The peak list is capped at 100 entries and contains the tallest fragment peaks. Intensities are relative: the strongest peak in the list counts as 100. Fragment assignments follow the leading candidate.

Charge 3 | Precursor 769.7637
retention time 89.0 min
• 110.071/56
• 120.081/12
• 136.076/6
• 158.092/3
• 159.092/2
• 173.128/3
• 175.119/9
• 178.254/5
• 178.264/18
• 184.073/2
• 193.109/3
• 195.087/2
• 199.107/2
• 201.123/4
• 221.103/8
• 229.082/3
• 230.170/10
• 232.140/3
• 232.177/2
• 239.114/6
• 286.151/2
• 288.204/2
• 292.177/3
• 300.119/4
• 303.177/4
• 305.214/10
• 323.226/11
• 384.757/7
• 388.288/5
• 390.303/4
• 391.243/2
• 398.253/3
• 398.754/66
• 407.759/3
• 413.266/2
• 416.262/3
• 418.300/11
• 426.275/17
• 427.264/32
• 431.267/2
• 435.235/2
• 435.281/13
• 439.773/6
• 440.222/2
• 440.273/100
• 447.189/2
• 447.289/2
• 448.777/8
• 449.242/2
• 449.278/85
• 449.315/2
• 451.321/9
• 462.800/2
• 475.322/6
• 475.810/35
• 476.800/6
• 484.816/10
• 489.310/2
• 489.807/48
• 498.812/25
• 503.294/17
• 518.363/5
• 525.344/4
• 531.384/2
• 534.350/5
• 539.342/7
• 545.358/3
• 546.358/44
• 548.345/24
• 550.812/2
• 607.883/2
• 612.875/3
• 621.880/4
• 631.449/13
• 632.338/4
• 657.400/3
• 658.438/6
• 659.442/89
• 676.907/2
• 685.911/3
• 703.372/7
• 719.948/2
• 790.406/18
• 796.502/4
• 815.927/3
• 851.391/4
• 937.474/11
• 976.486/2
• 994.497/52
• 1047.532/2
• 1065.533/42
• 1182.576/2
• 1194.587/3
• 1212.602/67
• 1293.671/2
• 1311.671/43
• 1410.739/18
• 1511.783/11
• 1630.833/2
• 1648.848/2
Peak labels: 175.119 [y1 +R] | 232.140 [y2 +G] | 303.177 [y3 +A] | 416.262 [y4 +L] | 503.294 [y5 +S] | 632.338 [y6 +E] | 703.372 [y7 +A] | 790.406 [y8 +S] | 937.474 [y9 +F] | 994.497 [y10 +G] | 1065.533 [y11 +A] | 1212.602 [y12 +F] | 1311.671 [y13 +V] | 1410.739 [y14 +V] | 1511.783 [y15 +T] | 1648.848 [y16 +H] | 418.300 [b1 +[TMTpro]-I] | 475.322 [b2 +G] | 546.358 [b3 +A] | 659.442 [b4 +I] | 796.502 [b5 +H] | 398.754 [b5(2+)] | 449.278 [b6(2+) +T] | 498.812 [b7(2+) +V] | 548.345 [b8(2+) +V] | 621.880 [b9(2+) +F] | 657.400 [b10(2+) +A] | 685.911 [b11(2+) +G] | 158.092 [y1-NH3] | 286.151 [y3-NH3] | 398.253 [y4-H2O] | 976.486 [y10-H2O] | 1047.532 [y11-H2O] | 1194.587 [y12-H2O] | 1293.671 [y13-H2O] | 1630.833 [y16-H2O] | 815.927 [y16-H2O(2+)] | 440.273 [b6-H2O(2+)] | 489.807 [b7-H2O(2+)] | 539.342 [b8-H2O(2+)] | 612.875 [b9-H2O(2+)] | 676.907 [b11-H2O(2+)] | 390.303 [a1] | 518.363 [a3] | 631.449 [a4] | 173.128 [internal TV-CO] | 201.123 [internal TV] | 221.103 [internal HT-H2O] | 239.114 [internal HT] | 110.071 [imm(H)] | 120.081 [imm(F)] | 305.214 [whole tag]
Candidate: [TMTpro]-IGAIHTVVFAGFSAESLAGR
How sure: 99%
Modifications: a TMTpro tag on the N-terminus; Formula: C99[13C]7H168N26[15N]2O29; Explained intensity: 78%; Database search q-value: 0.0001; Protein match: Acetyl-coenzyme A synthetase 2-like, mitochondrial (Acss1, Q99NB1); Protein positions: 181-200; Taxon: Mus musculus; Residues whose order the peaks leave open: none

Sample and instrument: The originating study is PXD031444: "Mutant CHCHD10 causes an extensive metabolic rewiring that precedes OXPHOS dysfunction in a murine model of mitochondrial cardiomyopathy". The sample originates from Mus musculus. Cleavage enzyme: trypsin. The measurements used Orbitrap Fusion Lumos as the mass spectrometer and HCD for fragmentation.